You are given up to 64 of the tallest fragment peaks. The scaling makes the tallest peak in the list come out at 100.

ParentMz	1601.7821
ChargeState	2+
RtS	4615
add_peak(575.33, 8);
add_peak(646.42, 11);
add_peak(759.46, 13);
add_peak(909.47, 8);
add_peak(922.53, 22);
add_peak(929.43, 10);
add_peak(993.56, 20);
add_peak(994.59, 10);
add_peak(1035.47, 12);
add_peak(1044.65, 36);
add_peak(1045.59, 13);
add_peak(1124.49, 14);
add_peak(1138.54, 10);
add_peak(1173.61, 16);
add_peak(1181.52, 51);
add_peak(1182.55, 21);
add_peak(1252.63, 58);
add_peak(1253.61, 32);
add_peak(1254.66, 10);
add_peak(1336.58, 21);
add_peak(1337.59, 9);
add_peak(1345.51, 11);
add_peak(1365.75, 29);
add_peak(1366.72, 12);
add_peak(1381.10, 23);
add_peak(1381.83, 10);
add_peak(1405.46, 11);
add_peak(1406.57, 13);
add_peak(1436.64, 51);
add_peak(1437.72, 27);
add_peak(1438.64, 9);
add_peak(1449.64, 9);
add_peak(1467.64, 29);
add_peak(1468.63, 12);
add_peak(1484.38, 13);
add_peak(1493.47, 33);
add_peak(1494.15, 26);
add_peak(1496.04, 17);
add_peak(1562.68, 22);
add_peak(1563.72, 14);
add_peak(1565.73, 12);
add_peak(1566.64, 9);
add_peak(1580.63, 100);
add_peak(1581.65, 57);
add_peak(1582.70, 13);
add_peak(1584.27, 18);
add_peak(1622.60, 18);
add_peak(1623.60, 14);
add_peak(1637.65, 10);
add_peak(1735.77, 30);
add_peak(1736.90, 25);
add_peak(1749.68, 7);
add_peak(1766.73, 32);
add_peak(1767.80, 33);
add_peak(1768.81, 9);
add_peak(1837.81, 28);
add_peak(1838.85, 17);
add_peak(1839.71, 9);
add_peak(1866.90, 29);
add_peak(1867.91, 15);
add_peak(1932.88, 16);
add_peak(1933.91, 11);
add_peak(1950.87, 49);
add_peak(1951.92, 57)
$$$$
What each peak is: b14+ at 1580.63, y12+ at 1252.63, b14+ isotope at 1581.65, b18+ isotope at 1951.92, y11+ at 1181.52, y14+ at 1436.64, b18+ at 1950.87, b10+ at 1044.65, b16+ isotope at 1767.80, b28++ at 1493.47, y12+ isotope at 1253.61, b16+ at 1766.73, y17+ at 1735.77, y18+ at 1866.90, y13+ at 1365.75, b13+ at 1467.64, b17+ at 1837.81, y14+ isotope at 1437.72, y17+ isotope at 1736.90, y26++ at 1381.10, b14-H2O+ at 1562.68, y8+ at 922.53, b12+ at 1336.58, y11+ isotope at 1182.55, y9+ at 993.56, b17+ isotope at 1838.85, b11+ at 1173.61, b18-H2O+ at 1932.88, y18+ isotope at 1867.91, y10+ at 1124.49, b10+ isotope at 1045.59, y7+ at 759.46, b13+ isotope at 1468.63, y13+ isotope at 1366.72, y15+ at 1565.73, y6+ at 646.42, y9+ isotope at 994.59, b9+ at 929.43, b15+ at 1637.65, b12+ isotope at 1337.59, b13-H2O+ at 1449.64, y15+ isotope at 1566.64, y5+ at 575.33, b16-NH3+ at 1749.68
Likeliest peptide: VLTEAGTKEDEYMIGEAIAGMAYLAELDAK (prob. 99%)
PTMs: none | Molecular formula: C140H224N32O49S2 | Error: +1.1 ppm | Backbone bonds with an ion: 19 of 29 | Protein: Uncharacterized protein (A0A8W8M9W7) | Species: Magallana gigas | Precursor neutral mass: 3201.550 Da

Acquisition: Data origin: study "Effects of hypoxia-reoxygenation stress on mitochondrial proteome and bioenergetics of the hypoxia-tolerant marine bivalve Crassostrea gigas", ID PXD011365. In terms of species, the sample is from Magallana gigas. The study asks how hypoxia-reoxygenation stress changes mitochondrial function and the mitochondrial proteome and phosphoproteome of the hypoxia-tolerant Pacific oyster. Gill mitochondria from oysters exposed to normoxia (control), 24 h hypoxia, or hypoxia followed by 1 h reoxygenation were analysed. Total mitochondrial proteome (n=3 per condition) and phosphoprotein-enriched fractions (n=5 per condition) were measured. Experimental condition: material: gill mitochondria. The digestion used trypsin. The fragments were produced by CID. Fragment m/z values are accurate only to about 0.5.